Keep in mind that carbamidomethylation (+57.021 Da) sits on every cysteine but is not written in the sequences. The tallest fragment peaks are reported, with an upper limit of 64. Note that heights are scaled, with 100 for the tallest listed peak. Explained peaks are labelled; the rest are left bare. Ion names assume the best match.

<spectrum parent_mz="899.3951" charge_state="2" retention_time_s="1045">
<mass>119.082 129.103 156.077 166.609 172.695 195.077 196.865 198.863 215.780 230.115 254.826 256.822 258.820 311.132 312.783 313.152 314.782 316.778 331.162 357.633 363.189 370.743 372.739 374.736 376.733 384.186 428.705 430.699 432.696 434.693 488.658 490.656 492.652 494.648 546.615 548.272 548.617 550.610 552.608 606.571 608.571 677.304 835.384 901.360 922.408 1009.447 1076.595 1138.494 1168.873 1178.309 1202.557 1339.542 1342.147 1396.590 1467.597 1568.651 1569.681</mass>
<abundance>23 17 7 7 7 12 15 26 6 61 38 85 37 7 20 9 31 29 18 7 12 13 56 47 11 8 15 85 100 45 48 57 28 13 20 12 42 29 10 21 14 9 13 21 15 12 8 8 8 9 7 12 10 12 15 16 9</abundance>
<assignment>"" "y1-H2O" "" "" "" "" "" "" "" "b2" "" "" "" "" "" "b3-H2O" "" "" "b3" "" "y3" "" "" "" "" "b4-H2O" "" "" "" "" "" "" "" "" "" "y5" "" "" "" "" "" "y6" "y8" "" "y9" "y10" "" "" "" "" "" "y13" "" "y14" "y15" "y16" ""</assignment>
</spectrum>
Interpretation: TQTAGSDQSSSAEGQTDK - 0.99
Modified residues: none | Elemental formula: C68H112N22O35 | Calculated mass: 1796.7660 Da | Precursor mass error: +5.3 ppm | Explained intensity: 18% | Backbone bonds with an ion: 10 of 17 | Protein's organism: Candida albicans

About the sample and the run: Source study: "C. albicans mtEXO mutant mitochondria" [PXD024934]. Derived from Candida albicans. Conditions of this sample: material: isolated mitochondria; extract: FASP trypsin digest. Peptides were produced with trypsin as the protease. Fragmentation by HCD; spectra measured on LTQ Orbitrap Elite.